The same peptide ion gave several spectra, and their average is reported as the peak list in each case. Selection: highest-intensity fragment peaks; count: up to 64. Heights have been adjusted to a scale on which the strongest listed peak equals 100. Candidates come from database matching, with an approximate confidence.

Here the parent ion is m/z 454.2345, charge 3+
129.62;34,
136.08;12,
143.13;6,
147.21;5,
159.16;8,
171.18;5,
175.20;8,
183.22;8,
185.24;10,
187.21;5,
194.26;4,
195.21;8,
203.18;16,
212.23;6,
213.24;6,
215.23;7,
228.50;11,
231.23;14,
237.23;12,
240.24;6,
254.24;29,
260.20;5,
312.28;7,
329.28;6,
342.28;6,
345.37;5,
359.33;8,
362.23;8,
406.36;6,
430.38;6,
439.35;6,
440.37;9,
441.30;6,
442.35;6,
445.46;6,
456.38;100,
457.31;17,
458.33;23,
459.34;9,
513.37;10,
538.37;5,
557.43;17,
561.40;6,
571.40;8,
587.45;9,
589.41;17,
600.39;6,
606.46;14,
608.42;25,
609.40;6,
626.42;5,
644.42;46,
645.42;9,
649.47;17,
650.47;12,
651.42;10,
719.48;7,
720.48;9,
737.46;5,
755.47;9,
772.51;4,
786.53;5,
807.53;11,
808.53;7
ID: KVTEMQSTPRPS (prob. 99%)
PTMs: none; Elemental formula: C56H97N17O20S; Calculated monoisotopic mass: 1359.6816 Da; Explained intensity: 43%; Backbone bonds with an ion: 7 of 11
Fragment matches: 185.24 is y2-18; 203.18 is y2; 312.28 is b3-17; 329.28 is b3; 342.28 is y3-17; 439.35 is y4-17; 440.37 is b4-18; 456.38 is y4; 457.31 is y4+i; 458.33 is b4; 459.34 is b4+i; 557.43 is y5; 589.41 is b5; 626.42 is y6-18; 644.42 is y6; 645.42 is y6+i; 755.47 is y7-17; 772.51 is y7

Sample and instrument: The sample was sourced from Zea mays. Note that fragmentation was by HCD. Fragment masses are of low resolution, good to about 0.5 m/z.